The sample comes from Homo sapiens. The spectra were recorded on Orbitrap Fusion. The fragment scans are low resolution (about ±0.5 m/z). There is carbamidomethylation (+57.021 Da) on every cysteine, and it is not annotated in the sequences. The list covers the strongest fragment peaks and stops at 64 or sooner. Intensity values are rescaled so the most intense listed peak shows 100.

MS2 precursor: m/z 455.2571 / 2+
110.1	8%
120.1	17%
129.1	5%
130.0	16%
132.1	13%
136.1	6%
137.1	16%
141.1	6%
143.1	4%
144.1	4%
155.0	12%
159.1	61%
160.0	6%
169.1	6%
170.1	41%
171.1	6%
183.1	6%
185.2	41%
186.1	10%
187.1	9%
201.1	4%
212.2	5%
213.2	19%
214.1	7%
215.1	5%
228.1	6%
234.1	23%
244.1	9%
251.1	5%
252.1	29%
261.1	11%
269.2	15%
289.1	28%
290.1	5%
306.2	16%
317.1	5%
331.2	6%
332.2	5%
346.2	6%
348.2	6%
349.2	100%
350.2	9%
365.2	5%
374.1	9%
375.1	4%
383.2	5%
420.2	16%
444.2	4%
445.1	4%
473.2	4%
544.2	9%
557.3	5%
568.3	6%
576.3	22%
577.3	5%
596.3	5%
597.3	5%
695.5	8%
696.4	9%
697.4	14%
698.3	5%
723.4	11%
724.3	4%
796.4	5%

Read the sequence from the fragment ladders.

The precursor ion at m/z 455.2571 carries charge 2+, so its neutral mass is 908.500 Da.

Reading the y ions from the C-terminus, with water plus a proton (19.018) as the start:
y(n) 155.0: +136.0 = an unresolved gap
y(n) 252.1: +97.1 = P
y(n) 349.2: +97.1 = P
y(n) 420.2: +71.0 = A
y(n) 576.3: +156.1 = perhaps R, or G + V (order unknown)
y(n) 723.4: +147.1 = F
What is left from the last y ion to MH+: 186.1 = W

That gives WF<156.1>APP<136.0>; these steps do not settle the rest.

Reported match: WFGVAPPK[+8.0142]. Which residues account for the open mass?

156.1 = GV (calculated 156.090)
136.0 = K[+8.0142] (calculated 136.109)
Peptide mass: 908.500 Da (calculated).

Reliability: very strong, 99%
Fragment matches: 120.1 -> imm(F), 137.1 -> y1-H2O, 155.0 -> y1, 234.1 -> y2-H2O, 252.1 -> y2, 289.1 -> y6++, 306.2 -> a2, 331.2 -> y3-H2O, 349.2 -> y3, 350.2 -> y3 M+1, 374.1 -> b3-NH3, 420.2 -> y4, 576.3 -> y6, 577.3 -> y6 M+1, 723.4 -> y7, 724.3 -> y7 M+1